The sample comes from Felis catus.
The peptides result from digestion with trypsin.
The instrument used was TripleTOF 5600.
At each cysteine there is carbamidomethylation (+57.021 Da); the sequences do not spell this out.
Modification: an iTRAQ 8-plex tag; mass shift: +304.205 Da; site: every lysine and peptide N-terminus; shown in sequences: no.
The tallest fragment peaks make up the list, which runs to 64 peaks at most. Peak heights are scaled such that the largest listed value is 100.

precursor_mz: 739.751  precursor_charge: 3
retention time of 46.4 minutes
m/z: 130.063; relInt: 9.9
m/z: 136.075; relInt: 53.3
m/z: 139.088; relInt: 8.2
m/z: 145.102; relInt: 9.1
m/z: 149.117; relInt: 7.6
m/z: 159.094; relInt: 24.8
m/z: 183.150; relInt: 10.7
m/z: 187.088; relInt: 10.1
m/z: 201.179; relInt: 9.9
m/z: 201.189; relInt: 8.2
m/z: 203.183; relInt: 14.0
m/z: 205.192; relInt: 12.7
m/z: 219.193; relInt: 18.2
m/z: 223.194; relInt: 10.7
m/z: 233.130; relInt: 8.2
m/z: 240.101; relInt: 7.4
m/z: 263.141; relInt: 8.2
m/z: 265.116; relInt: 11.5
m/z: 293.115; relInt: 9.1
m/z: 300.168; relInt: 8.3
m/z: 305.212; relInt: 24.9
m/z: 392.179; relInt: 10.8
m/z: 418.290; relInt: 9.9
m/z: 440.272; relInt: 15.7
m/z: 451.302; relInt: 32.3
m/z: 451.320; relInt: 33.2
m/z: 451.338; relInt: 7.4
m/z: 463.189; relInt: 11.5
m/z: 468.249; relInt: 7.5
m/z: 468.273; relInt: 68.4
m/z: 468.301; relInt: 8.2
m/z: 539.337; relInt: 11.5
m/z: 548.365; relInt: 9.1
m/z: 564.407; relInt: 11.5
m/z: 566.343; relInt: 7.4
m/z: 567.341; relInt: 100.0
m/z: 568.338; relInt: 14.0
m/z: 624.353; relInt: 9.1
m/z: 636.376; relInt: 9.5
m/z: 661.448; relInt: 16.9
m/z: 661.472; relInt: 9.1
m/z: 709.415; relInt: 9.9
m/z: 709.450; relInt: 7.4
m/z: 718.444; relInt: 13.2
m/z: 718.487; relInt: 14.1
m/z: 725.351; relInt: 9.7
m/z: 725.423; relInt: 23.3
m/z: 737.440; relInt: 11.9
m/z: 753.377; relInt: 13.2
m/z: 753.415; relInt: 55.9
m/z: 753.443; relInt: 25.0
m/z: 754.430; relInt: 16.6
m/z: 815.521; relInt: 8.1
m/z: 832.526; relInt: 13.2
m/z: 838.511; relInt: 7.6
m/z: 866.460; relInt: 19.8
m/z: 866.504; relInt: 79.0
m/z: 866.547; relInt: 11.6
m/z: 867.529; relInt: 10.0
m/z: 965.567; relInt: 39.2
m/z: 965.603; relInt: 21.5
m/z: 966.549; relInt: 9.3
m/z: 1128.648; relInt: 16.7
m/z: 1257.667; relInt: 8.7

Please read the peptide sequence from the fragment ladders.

Given a precursor m/z of 739.751 and a charge of 3+, the neutral mass equals 2216.231 Da.

Series: y; read from: C-terminus; start: water plus a proton (19.018):
y1 451.320: +432.302 = K(+304.21)
y2 564.407: +113.087 = L/I
y3 661.448: +97.041 = P
y4 718.487: +57.039 = G
y5 832.526: +114.039 = N
Delta mass, final y ion to intact peptide (MH+): 1384.71 = an unassigned stretch

b series, N-terminal residue first, counted from a proton (1.007):
b1 468.273: +467.266 = Y with the terminal +304.21
b2 567.341: +99.068 = V
b3 753.415: +186.074 = W
b4 866.504: +113.089 = L/I
b5 965.567: +99.063 = V
b6 1128.648: +163.081 = Y

Across the two ladders, b 1128.648 to the complement of y 832.526: 257.07 = a gap that may be C(+57.02) + P (this step gives no order)

Sequence with mass gaps: YVWLVY<257.07>NGPLK. Leu and Ile weigh the same, so both are written L.

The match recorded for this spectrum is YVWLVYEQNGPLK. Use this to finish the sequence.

EQ weighs 257.101, for the gap of 257.07.
Whole peptide: calculated 2216.245 Da, measured 2216.231.

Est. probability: 0.99
Peaks accounted for: 451.32 = y1, 564.41 = y2, 661.45 = y3, 718.49 = y4, 832.53 = y5, 468.27 = b1, 567.34 = b2, 753.42 = b3, 866.50 = b4, 965.57 = b5, 1128.65 = b6, 1257.67 = b7, 440.27 = a1, 539.34 = a2, 725.42 = a3, 838.51 = a4, 300.17 = int. WL, 392.18 = int. VYE, 136.08 = immonium Y, 159.09 = immonium W, 305.21 = whole tag